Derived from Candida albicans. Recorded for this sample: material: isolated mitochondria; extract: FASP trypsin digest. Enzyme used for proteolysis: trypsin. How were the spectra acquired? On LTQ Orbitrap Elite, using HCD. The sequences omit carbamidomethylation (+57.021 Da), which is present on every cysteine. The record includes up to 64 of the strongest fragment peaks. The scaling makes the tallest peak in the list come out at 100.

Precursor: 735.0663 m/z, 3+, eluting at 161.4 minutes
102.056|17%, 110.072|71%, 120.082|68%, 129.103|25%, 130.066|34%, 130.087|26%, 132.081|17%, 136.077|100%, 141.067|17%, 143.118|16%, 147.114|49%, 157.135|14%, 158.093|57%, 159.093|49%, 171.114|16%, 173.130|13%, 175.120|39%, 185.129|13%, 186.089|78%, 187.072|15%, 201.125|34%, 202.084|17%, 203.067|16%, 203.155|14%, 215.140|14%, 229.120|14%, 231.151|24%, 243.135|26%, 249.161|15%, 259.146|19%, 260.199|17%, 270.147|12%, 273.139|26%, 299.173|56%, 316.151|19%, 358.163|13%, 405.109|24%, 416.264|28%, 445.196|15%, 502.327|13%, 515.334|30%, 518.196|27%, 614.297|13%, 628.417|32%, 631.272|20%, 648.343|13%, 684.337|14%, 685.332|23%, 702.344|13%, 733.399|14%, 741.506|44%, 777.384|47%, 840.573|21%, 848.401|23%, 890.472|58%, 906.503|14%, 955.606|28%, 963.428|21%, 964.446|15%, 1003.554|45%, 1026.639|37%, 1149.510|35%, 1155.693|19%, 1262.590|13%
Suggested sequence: NAISSATGIASNLLLCDELLK
Assignment confidence: fairly confident, 90%
Mods: only the fixed ones
Error: +9.3 ppm
Bonds covered: 9 of 20
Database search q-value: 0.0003
Taxon: Candida albicans
Stretches of unproven order: N1-A2, S4-G8, I9-L13, C16-D17, E18-L19
Assigned peaks:
* 102.06 = imm. E
* 129.10 = y1-18
* 130.09 = y1-17
* 147.11 = y1
* 158.09 = a2
* 186.09 = b2
* 260.20 = y2
* 299.17 = b3
* 358.16 = int DEL
* 405.11 = int CDE
* 502.33 = y4
* 518.20 = int LCDE
* 684.34 = b8-18
* 702.34 = b8
* 777.38 = y6
* 890.47 = y7
* 1003.55 = y8
Probably mixed in: SDLEADVLLVAIGR (2+, m/z 735.92): y1 175.12, b2 203.07, b3 316.15, y4 416.26, b4 445.20, y5 515.33, y6 628.42, y7 741.51, y8 840.57, y10 1026.64